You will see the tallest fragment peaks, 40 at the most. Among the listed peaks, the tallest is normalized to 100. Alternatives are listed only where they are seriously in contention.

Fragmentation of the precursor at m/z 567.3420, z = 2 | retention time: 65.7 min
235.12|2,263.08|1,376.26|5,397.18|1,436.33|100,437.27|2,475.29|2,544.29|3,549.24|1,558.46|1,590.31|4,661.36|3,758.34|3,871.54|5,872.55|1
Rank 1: YVPLADVK[TMT6plex]
Assignment confidence: 99%
Could also be: none close
PTMs: a TMT 6/10/11-plex tag on K8; Chemical formula: C51[13C]4H89N10[15N]O14; Calculated monoisotopic mass: 1132.6695 Da; Mass error: -0.0 ppm; Cleavages seen: 5 of 7; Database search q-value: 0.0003; Observed mass: 1132.669 Da; Stretches of unproven order: Y1-V2, P3-L4
Fragment ions:
235.12|2 [a2],263.08|1 [b2],376.26|5 [y1],397.18|1 [?],436.33|100 [y6^2],437.27|2 [?],475.29|2 [y2],544.29|3 [b5],549.24|1 [?],558.46|1 [?],590.31|4 [y3],661.36|3 [y4],758.34|3 [b7],871.54|5 [y6],872.55|1 [y6 M+1]

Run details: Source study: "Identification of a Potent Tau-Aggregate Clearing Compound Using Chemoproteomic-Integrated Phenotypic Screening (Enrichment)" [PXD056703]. The sample is from Homo sapiens. The sample: strain: SH-SY5Y; material: cell lysate; extract: streptavidin enrichment of probe-labelled proteins. Proteins were proteolysed with trypsin. Acquired on Orbitrap Fusion Lumos with CID. Expect fragment mass errors of up to 0.5 m/z.